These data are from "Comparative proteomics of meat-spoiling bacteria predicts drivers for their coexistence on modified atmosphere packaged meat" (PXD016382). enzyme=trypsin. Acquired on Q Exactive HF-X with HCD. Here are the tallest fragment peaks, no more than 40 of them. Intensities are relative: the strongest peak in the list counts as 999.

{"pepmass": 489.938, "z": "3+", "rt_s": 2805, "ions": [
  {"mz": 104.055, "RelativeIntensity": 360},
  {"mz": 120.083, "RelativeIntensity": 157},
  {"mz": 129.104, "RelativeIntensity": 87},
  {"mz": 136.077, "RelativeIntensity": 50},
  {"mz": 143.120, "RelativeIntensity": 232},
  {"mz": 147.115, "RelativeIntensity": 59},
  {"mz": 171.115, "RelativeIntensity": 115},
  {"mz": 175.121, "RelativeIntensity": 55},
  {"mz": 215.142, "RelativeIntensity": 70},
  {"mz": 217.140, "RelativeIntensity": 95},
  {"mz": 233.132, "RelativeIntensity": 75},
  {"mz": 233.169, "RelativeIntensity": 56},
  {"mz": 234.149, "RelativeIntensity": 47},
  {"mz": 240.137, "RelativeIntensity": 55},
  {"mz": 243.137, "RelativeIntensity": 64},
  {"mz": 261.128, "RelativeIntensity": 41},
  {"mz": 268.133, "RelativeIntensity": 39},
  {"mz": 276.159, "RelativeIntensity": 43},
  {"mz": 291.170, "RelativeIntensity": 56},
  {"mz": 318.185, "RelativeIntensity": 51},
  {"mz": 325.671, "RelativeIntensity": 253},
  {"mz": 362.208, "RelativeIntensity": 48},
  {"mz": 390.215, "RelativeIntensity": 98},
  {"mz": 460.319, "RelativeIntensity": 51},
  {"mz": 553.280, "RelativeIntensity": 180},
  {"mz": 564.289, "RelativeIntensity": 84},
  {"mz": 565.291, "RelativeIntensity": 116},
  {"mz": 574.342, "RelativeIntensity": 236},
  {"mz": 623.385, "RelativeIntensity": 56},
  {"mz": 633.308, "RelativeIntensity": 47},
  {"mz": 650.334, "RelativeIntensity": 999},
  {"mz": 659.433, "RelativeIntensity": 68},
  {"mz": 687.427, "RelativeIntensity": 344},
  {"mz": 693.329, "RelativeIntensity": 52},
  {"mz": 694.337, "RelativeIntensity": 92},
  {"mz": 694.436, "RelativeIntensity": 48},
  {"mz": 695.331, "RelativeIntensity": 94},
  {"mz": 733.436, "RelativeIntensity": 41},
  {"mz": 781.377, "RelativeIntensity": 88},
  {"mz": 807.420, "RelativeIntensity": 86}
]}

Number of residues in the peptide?
Peptide length = 12 residues.

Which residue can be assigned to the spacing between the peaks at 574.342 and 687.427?
The distance between the peaks is 113.085, which fits the residue mass of leucine or isoleucine (L/I), 113.084.

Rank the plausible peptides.
KQGLFIMPYQSR (0.99)

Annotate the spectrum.
immonium M 104.055, immonium F 120.083, immonium Y 136.077, y1 175.121, PY-CO internal 233.132, b2-NH3 240.137, PY internal 261.128, GLF internal 318.185, y5++ 325.671, y3 390.215, y4 553.280, b5 574.342, y5-NH3 633.308, y5 650.334, a6 659.433, b6 687.427, y6 781.377
Probably mixed in: GLLEAMASGK (2+), giving y1 147.115, b2 171.115, y3 291.170, y4 362.208, y6 564.289, y7 693.329